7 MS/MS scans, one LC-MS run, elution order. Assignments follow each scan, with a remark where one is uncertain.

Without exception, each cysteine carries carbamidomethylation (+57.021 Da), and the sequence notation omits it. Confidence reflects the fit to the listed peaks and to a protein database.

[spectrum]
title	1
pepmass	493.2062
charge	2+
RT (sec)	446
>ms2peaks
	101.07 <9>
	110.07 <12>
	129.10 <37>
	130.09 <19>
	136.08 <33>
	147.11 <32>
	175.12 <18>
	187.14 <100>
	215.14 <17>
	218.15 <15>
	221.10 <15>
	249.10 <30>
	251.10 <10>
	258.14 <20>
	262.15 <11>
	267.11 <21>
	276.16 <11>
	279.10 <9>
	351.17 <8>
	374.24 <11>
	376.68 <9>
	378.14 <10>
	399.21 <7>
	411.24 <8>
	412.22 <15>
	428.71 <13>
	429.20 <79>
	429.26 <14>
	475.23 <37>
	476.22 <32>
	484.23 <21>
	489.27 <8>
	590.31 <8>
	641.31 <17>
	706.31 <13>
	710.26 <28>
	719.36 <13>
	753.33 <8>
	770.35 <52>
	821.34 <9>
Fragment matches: 147.11 -> y1+ | 276.16 -> y2+ | 710.26 -> b5+ | 129.10 -> y1-H2O+ | 130.09 -> y1-NH3+ | 258.14 -> y2-H2O+ | 136.08 -> imm. Y
Best hit: CRDYDEK
ID confidence: 0.75

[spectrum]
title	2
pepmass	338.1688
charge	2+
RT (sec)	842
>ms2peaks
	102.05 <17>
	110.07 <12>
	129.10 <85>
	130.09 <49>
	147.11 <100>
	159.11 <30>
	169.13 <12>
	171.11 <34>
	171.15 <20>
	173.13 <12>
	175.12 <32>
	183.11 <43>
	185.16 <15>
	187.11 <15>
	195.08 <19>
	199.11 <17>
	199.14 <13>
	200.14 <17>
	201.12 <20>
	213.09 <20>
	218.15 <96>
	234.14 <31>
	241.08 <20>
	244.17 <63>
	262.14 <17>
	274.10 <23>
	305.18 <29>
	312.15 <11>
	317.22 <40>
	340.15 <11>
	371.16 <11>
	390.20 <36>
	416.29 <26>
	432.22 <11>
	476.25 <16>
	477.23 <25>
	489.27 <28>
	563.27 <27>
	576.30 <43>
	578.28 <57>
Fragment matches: 147.11 -> y1+ | 234.14 -> y2+ | 305.18 -> y3+ | 489.27 -> y5+ | 274.10 -> b3+ | 371.16 -> b4+ | 129.10 -> y1-H2O+ | 130.09 -> y1-NH3+ | 102.05 -> a1+
Best hit: EGSPASK
ID confidence: 0.85
Mods: none
Chemical formula: C27H46N8O12
Matched intensity: 31%

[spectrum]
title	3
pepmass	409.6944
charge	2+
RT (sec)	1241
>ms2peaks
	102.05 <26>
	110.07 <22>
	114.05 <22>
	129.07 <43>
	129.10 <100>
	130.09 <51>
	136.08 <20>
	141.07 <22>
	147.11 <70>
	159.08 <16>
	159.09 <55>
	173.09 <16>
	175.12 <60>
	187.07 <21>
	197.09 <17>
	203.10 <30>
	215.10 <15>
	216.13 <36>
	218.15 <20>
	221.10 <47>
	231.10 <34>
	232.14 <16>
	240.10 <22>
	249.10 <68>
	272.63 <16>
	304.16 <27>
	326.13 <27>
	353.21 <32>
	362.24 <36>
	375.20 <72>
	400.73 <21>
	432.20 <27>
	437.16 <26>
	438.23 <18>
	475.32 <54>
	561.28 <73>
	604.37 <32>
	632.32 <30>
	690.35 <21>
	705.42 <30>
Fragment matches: 175.12 -> y1+ | 432.20 -> y3+ | 632.32 -> y5+ | 187.07 -> b2+ | 159.08 -> a2+
Best hit: ADSLCPR
ID confidence: 0.50
Also possible: GAEWEAR, probability 0.20

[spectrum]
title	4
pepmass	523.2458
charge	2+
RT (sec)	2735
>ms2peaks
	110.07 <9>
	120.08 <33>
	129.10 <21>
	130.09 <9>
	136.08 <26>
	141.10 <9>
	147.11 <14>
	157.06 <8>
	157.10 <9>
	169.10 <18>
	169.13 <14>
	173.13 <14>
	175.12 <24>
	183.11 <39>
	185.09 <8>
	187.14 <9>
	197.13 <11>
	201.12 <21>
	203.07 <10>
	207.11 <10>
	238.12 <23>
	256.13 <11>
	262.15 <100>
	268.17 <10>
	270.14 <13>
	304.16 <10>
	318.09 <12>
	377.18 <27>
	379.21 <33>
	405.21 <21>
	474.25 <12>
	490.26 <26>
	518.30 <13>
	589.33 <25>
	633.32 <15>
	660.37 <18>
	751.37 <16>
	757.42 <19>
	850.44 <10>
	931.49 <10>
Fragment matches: 175.12 -> y1+ | 304.16 -> y2+ | 405.21 -> y3+ | 518.30 -> y4+ | 633.32 -> y5+ | 183.11 -> a2+ | 270.14 -> a3+
Best hit: [Gln->pyro-Glu]-QVSDDLTER
ID confidence: 0.99
Mods: cyclisation to pyroglutamate on the N-terminus
Chemical formula: C42H68N12O19
Matched intensity: 18%

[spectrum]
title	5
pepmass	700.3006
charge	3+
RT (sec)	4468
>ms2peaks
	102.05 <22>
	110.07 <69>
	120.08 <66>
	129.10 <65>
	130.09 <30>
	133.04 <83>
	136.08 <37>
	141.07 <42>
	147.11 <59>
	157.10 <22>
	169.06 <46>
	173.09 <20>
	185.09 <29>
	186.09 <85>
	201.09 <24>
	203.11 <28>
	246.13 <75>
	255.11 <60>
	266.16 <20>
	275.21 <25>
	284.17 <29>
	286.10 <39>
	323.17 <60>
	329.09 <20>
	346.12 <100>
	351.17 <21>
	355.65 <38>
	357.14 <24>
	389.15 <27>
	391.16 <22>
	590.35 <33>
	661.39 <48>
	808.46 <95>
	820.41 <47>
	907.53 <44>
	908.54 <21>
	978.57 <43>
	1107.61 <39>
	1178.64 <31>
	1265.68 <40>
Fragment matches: 147.11 -> y1+ | 284.17 -> y2+ | 185.09 -> b2+ | 355.65 -> b6++ | 391.16 -> b7++ | 129.10 -> y1-H2O+ | 130.09 -> y1-NH3+ | 266.16 -> y2-H2O+ | 157.10 -> a2+ | 389.15 -> int QME | 102.05 -> imm. E | 110.07 -> imm. H | 120.08 -> imm. F
Best hit: PSQMEHAMETM[Oxidation]MFTFHK
ID confidence: 0.40
Also possible: PSQMEHAMETMM[Oxidation]FTFHK, probability 0.30; PSQMEHAM[Oxidation]ETMMFTFHK, probability 0.20
Probably mixed in: ANCIDSTASAEAVFASEVKK/3 at m/z 700.01, with 186.09 -> b2+ | 275.21 -> y2+ | 346.12 -> b3+ | 590.35 -> y5+ | 661.39 -> y6+ | 808.46 -> y7+ | 907.53 -> y8+ | 978.57 -> y9+ | 1107.61 -> y10+ | 1178.64 -> y11+ | 1265.68 -> y12+

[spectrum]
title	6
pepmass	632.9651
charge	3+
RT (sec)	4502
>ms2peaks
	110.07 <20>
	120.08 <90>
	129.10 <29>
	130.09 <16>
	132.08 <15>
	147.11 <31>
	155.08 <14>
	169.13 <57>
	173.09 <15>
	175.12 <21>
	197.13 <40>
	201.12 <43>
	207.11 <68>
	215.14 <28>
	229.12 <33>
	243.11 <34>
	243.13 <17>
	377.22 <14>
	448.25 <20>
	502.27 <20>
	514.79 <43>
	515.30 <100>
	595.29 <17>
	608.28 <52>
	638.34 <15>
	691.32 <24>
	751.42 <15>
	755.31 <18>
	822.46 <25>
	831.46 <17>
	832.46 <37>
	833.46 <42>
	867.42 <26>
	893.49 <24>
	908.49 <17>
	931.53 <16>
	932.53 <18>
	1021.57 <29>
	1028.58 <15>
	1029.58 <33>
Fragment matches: 175.12 -> y1+ | 377.22 -> y3+ | 448.25 -> y4+ | 608.28 -> y5+ | 755.31 -> y6+ | 229.12 -> b2+ | 691.32 -> y6-CH4SO+ | 201.12 -> a2+ | 110.07 -> imm. H | 120.08 -> imm. F
Best hit: VEFVHMLNATM[Oxidation]CATTR
ID confidence: 0.85
Mods: oxidation on M11
Chemical formula: C79H129N23O25S3
Matched intensity: 28%

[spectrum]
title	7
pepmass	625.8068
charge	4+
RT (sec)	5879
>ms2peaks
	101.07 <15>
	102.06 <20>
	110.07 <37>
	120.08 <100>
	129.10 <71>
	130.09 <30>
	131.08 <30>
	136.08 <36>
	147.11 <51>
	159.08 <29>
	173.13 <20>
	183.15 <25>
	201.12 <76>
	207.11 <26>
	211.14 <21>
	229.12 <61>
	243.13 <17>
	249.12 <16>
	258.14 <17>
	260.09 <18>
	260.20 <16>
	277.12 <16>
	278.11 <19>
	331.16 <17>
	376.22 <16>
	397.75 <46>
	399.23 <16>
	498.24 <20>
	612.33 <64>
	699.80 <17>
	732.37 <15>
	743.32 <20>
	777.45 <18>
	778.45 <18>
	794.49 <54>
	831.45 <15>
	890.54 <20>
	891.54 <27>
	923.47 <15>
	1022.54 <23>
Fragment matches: 147.11 -> y1+ | 376.22 -> y3+ | 159.08 -> b2+ | 129.10 -> y1-H2O+ | 130.09 -> y1-NH3+ | 258.14 -> y2-NH3+ | 131.08 -> a2+ | 101.07 -> imm. Q | 102.06 -> imm. E | 110.07 -> imm. H | 120.08 -> imm. F
Best hit: ASFEELHDVDHFEIVENLTQK
ID confidence: 0.90
Mods: none
Chemical formula: C111H166N28O38
Matched intensity: 35%

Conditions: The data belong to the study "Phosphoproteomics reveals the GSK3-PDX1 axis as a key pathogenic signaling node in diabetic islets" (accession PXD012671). The study's record names Homo sapiens and Mus musculus. The study maps proteome and phosphoproteome remodeling in pancreatic islets of obese diabetic mice versus controls and in human islets chronically exposed to high glucose, to identify signaling nodes such as GSK3-PDX1 that control insulin secretion. Only one human islet run is present here. Conditions of this sample: material: pancreatic islets. Protease used: trypsin. Fragmentation: HCD; instrument: Q Exactive.